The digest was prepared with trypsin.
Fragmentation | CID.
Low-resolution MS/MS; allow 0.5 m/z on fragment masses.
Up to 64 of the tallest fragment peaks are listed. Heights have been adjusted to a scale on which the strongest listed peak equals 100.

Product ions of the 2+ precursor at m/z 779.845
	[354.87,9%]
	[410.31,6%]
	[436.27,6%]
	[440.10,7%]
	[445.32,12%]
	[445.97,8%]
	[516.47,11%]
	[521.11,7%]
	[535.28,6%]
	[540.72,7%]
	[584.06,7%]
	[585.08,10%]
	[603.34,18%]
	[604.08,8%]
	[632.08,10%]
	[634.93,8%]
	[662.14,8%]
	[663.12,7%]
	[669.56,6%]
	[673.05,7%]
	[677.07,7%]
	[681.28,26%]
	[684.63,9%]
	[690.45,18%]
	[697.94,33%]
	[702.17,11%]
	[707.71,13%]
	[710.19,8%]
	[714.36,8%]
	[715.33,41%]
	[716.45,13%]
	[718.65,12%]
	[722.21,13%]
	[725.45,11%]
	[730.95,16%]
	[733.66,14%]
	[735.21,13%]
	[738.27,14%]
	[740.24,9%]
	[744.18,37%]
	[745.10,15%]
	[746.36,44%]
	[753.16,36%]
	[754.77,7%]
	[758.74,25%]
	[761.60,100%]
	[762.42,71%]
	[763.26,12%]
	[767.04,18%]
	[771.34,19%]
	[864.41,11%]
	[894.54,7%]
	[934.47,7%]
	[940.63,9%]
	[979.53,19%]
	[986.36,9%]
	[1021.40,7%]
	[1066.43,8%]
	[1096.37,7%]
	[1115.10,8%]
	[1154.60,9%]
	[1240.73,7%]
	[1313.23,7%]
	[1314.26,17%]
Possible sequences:
  GSSSSSSDSSSSAAQVK | 0.90
PTMs: none | Matched intensity: 11% | Observed mass: 1557.675 Da | Residues the ladder does not order: G1-S4, A14-K17
Fragment ions: y10 979.53, y6 603.34, y7 690.45, y4 445.32, y9 864.41, y5 516.47, y11 1066.43, y13 1240.73, b13-H2O 1096.37